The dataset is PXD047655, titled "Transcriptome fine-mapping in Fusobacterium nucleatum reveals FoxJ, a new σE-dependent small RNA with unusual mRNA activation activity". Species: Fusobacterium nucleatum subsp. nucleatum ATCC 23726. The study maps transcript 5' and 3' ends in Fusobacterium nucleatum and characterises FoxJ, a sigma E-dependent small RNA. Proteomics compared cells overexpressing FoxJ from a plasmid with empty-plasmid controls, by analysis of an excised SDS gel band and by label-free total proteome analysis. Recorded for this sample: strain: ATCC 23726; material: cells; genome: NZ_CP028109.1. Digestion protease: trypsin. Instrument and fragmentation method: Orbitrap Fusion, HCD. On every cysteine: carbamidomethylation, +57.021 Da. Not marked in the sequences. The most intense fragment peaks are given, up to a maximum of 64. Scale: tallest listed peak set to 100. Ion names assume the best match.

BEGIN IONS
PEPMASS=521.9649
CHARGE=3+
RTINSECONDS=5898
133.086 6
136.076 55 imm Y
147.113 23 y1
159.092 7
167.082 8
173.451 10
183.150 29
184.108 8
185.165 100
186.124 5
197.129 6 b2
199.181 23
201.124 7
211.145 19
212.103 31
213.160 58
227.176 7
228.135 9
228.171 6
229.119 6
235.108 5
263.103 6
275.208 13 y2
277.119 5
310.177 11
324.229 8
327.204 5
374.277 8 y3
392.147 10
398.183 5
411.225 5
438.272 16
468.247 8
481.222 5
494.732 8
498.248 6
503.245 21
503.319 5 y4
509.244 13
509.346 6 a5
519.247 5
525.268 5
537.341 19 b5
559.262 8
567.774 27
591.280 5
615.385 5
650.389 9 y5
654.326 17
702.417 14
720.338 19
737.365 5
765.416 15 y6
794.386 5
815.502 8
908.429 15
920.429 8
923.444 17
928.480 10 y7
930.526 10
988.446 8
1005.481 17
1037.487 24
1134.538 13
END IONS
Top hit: VPILNVYDFEVKK
How sure: almost certain, 99%
Modifications: none; Theoretical neutral mass: 1562.8708 Da; Intensity explained: 19%; Bond coverage: 9 of 12; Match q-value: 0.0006; Protein match: Antibiotic biosynthesis monooxygenase (HMPREF0397_0842, D5RCA7); Position in protein: 20-32; Protein's organism: Fusobacterium nucleatum; Measured neutral mass: 1562.873 Da; Termini: one end was not made by the enzyme; Residues whose order the peaks leave open: V1-P2, I3-N5